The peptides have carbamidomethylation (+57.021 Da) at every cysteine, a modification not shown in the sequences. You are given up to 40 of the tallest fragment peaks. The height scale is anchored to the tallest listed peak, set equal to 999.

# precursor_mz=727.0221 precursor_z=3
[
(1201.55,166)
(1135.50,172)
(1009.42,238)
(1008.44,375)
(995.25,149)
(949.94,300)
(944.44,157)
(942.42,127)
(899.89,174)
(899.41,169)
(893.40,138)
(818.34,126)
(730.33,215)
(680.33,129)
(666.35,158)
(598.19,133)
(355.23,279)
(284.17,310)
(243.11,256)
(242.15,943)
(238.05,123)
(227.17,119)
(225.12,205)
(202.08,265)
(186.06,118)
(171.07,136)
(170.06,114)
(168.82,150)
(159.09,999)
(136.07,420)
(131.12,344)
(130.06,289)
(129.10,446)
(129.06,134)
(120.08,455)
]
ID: IQLLNQTNM[Oxidation]VDYAM[Oxidation]DIHK, probability 90%
Error: -0.2 ppm
Bonds covered: 5 of 17
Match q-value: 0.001
Protein match: Eukaryotic translation initiation factor 3 subunit E (TIF3E1, Q9C5Z3)
Measured neutral mass: 2178.044 Da
Stretches of unproven order: I1-Q2, L4-V10, Y12-I16, H17-K18
Ion assignments: 129.10 y_1-H2O, 136.07 Imm-Y, 225.12 b_2-NH3, 242.15 b_2, 284.17 y_2, 355.23 b_3, 666.35 y_6-CH4SO, 893.40 y_7, 944.44 y_8-CH4SO, 1008.44 y_8

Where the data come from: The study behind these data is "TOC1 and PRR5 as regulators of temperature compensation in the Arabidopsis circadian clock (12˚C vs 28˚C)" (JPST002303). The biological material was derived from Arabidopsis thaliana. The proteins had been digested by trypsin. MS2 spectra: HCD, acquired on Orbitrap Exploris 480.